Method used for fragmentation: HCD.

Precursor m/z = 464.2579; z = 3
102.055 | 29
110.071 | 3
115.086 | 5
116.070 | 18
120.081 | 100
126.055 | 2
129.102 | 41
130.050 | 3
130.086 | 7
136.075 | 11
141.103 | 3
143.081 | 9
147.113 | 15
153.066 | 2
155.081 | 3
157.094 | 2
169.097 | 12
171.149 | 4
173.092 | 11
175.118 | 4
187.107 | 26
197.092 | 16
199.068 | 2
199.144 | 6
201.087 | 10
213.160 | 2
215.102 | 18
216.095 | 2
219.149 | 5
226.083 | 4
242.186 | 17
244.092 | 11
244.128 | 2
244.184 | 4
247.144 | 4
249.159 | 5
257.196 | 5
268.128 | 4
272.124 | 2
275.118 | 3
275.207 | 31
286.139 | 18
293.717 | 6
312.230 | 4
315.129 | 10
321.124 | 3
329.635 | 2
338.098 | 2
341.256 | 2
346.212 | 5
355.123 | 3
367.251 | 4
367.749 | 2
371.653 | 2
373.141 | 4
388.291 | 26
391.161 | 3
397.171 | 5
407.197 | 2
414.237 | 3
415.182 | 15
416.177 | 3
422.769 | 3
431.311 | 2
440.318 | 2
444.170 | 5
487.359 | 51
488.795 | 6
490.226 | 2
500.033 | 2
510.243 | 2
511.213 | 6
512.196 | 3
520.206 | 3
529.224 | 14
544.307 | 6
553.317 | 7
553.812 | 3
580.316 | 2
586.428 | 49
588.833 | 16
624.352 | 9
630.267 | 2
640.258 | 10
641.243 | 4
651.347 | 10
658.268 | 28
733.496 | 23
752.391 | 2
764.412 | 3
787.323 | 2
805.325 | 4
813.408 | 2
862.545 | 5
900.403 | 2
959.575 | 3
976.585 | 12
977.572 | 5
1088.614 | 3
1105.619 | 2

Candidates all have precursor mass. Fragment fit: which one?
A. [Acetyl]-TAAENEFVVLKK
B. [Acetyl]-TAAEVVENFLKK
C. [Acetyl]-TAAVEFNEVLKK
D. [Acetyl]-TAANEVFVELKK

The answer is A, [Acetyl]-TAAENEFVVLKK. Matches among the b and y ions: 21 for A, 12 for B, 11 for C and 11 for D.

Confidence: 0.99
Assignments:
102.06: Imm-E
115.09: internal AA-CO
116.07: a(1)
120.08: Imm-F
129.10: y(1)-H2O
130.09: y(1)-NH3
143.08: internal AA
147.11: y(1)
171.15: internal VV-CO
173.09: internal AE-CO
187.11: a(2)
197.09: b(2)-H2O
199.14: internal VV
201.09: internal AE
213.16: internal VL
215.10: b(2)
219.15: internal FV-CO
226.08: internal EN-H2O
242.19: internal LK
244.09: internal EN
244.18: y(4)²⁺
247.14: internal FV
257.20: y(2)-H2O
268.13: b(3)-H2O
272.12: internal AAE
275.21: y(2)
286.14: b(3)
293.72: y(5)²⁺
312.23: internal VVL
315.13: internal AEN
341.26: internal VLK
346.21: internal FVV
367.25: y(6)²⁺
388.29: y(3)
391.16: internal NEF
397.17: b(4)-H2O
415.18: b(4)
422.77: y(7)-H2O²⁺
444.17: internal AENE
487.36: y(4)
488.80: y(8)²⁺
490.23: internal NEFV
511.21: b(5)-H2O
512.20: b(5)-NH3
520.21: internal ENEF
529.22: b(5)
544.31: y(9)-H2O²⁺
553.32: y(9)²⁺
580.32: y(10)-NH3²⁺
586.43: y(5)
588.83: y(10)²⁺
624.35: y(11)²⁺
640.26: b(6)-H2O
641.24: b(6)-NH3
658.27: b(6)
733.50: y(6)
787.32: b(7)-H2O
862.55: y(7)
976.59: y(8)
1105.62: y(9)